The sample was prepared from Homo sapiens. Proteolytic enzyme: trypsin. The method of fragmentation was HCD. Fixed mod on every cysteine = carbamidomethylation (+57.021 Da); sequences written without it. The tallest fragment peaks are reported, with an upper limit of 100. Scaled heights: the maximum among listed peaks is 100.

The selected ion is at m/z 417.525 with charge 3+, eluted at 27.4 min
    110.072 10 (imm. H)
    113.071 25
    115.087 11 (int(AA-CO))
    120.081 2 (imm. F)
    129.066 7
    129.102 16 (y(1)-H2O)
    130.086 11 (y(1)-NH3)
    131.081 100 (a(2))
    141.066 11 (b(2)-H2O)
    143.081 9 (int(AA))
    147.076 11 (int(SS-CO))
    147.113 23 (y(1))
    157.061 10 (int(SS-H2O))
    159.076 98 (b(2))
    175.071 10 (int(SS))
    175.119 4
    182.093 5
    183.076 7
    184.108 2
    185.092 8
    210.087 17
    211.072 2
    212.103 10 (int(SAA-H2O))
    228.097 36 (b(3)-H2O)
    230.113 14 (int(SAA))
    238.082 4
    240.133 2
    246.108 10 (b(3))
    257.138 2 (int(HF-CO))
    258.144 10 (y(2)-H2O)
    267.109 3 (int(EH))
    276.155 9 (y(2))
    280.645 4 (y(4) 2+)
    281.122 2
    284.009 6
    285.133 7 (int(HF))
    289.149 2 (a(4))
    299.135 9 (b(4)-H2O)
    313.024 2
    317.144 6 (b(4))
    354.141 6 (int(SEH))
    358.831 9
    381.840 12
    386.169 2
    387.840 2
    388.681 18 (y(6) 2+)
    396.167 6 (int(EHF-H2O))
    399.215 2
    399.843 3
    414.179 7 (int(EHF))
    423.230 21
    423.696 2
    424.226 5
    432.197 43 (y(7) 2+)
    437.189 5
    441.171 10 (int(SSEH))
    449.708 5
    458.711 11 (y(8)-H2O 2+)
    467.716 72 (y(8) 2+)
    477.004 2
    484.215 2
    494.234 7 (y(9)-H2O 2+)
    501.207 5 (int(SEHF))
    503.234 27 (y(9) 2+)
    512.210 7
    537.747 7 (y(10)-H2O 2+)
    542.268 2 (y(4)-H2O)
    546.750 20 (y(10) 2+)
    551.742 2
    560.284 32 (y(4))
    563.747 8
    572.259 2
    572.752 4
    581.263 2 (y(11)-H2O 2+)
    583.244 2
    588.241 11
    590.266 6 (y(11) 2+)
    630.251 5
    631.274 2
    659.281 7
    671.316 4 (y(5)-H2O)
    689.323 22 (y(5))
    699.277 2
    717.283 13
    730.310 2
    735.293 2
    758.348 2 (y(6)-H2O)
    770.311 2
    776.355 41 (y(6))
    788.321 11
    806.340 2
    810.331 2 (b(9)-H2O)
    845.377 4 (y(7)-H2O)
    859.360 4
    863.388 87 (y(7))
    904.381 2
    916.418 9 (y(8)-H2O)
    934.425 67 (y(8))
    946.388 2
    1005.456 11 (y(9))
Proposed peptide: ASSAASSEHFEK
How sure: 0.99
Close rivals: nothing close
Formula: C52H79N15O21
Share of listed intensity explained: 79%
Bonds covered: 10 of 11
Organism: Homo sapiens
Measured neutral mass: 1249.553 Da